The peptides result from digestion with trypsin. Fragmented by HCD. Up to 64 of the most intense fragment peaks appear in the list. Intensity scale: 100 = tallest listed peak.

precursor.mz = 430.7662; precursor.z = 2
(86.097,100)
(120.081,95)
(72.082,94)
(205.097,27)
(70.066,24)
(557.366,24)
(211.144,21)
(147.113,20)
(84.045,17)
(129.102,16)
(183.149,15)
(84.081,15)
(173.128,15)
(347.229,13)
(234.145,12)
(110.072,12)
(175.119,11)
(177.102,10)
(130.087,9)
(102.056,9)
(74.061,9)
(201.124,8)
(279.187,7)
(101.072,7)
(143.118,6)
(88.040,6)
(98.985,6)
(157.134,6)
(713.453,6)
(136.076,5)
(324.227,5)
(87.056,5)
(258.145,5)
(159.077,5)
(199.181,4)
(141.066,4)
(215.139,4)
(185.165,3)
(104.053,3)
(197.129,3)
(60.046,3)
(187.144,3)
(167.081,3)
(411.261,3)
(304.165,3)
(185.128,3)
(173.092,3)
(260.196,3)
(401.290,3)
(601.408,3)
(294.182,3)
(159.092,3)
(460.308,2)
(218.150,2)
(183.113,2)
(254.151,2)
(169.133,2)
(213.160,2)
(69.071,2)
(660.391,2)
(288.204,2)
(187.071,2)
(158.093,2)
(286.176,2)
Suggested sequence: FGVPILSK - toss-up; alternatively FGVPIISK - toss-up
Ions assigned, assuming the first: 60.05 -> Imm-S | 70.07 -> Imm-P | 72.08 -> Imm-V | 84.08 -> Imm-K-NH3 | 86.10 -> Imm-L/I | 120.08 -> Imm-F | 129.10 -> y1-H2O | 130.09 -> y1-NH3 | 147.11 -> y1 | 169.13 -> internal-VP-CO | 173.13 -> internal-LS-CO | 177.10 -> a2 | 183.11 -> internal-LS-H2O | 183.15 -> internal-PI-CO | 197.13 -> internal-VP | 201.12 -> internal-LS | 205.10 -> b2 | 211.14 -> internal-PI | 234.15 -> y2 | 254.15 -> internal-GVP | 279.19 -> y5++ | 304.17 -> b3 | 324.23 -> internal-PIL | 347.23 -> y3 | 411.26 -> internal-PILS | 460.31 -> y4 | 557.37 -> y5 | 713.45 -> y7